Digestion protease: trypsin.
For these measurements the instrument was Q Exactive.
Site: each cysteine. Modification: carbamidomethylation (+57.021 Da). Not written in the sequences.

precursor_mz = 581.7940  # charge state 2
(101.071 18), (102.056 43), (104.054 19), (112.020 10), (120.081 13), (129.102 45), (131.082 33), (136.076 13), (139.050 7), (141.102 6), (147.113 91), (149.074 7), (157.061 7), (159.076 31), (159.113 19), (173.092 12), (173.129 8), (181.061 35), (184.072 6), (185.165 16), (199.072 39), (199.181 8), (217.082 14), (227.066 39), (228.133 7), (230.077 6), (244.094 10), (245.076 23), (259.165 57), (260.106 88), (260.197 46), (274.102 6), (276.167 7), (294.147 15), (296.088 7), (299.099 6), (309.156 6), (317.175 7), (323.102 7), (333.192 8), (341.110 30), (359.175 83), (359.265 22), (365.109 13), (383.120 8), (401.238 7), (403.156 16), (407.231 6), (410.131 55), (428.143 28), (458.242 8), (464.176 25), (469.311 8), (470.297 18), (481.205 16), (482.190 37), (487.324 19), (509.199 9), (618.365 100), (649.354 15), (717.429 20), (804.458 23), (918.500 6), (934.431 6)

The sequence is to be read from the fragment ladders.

Converting the precursor at m/z 581.7940 (2+) to neutral mass gives 1161.573 Da.

Reading the y ions from the C-terminus, with water plus a proton (19.018) as the start:
y1 147.113: +128.095 = K
y2 260.197: +113.084 = L/I
y3 359.265: +99.068 = V
y4 487.324: +128.059 = Q
y5 618.365: +131.041 = M
y6 717.429: +99.064 = V
y7 804.458: +87.029 = S
y8 918.500: +114.042 = N
End of the y ladder to MH+: 244.08 = a gap that could be D + E, or M(+15.99) + P

So far the sequence reads <244.08>NSVMQVLK, with masses in place of the unread parts. L = Leu or Ile.

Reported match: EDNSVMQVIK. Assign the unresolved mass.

244.08: ED, 244.070 by calculation
Calculated mass 1161.570 Da; observed 1161.573 Da.

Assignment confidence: 99%
Assignments: 147.113 is y1; 260.197 is y2; 359.265 is y3; 487.324 is y4; 618.365 is y5; 717.429 is y6; 804.458 is y7; 918.500 is y8; 245.076 is b2; 129.102 is y1-H2O; 469.311 is y4-H2O; 470.297 is y4-NH3; 227.066 is b2-H2O; 341.110 is b3-H2O; 428.143 is b4-H2O; 102.056 is a1; 217.082 is a2; 359.175 is int VMQ; 458.242 is int VMQV; 101.071 is immonium Q; 104.054 is immonium M